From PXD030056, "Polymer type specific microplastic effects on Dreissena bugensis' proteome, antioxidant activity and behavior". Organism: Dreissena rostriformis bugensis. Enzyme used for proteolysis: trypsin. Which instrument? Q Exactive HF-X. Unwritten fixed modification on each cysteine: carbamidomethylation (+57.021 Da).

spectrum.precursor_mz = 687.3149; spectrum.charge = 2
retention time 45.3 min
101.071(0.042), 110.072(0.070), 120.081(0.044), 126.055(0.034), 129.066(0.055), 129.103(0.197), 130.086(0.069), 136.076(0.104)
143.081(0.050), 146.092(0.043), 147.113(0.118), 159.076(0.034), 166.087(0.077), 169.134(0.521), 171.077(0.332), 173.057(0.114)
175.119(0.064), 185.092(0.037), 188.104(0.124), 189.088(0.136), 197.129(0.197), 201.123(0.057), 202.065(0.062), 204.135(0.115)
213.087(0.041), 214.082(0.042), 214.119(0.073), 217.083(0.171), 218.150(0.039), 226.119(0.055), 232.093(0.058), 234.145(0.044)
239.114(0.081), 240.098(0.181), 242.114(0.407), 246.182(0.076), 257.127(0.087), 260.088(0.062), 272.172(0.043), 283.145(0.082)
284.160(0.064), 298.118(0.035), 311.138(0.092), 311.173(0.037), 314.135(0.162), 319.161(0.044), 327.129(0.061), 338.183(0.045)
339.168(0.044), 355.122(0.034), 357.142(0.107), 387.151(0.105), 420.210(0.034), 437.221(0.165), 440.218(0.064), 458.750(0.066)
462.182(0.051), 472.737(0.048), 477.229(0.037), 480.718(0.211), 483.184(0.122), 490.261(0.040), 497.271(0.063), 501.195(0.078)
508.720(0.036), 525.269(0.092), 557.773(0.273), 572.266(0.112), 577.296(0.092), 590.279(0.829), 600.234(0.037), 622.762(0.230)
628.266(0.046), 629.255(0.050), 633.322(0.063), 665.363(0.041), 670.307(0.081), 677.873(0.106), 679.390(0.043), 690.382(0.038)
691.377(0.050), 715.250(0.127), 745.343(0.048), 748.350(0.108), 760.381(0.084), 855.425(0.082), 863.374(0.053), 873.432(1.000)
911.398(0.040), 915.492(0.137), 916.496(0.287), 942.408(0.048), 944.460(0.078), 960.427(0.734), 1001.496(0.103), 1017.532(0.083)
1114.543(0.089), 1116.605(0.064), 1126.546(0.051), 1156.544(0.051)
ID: DGSP[Oxidation]GAP[Oxidation]GLP[Oxidation]GTDGK (fair, 75%)
Measured neutral mass: 1372.615 Da
Peak identities:
- y1-H2O+, 129.103
- y1-NH3+, 130.086
- y1+, 147.113
- b2+, 173.057
- y2+, 204.135
- a3+, 232.093
- int P[Oxidation]GA, 242.114
- b3+, 260.088
- int P[Oxidation]GL, 284.160
- y3+, 319.161
- b4-H2O+, 355.122
- int P[Oxidation]GTD, 387.151
- y4+, 420.210
- y9++, 437.221
- y10++, 472.737
- y5+, 477.229
- b6-H2O+, 483.184
- b6+, 501.195
- int P[Oxidation]GAP[Oxidation]GL, 525.269
- y12++, 557.773
- y6-H2O+, 572.266
- y6+, 590.279
- y8+, 760.381
- y9-H2O+, 855.425
- y9+, 873.432
- y10+, 944.460
- y11+, 1001.496
- y12+, 1114.543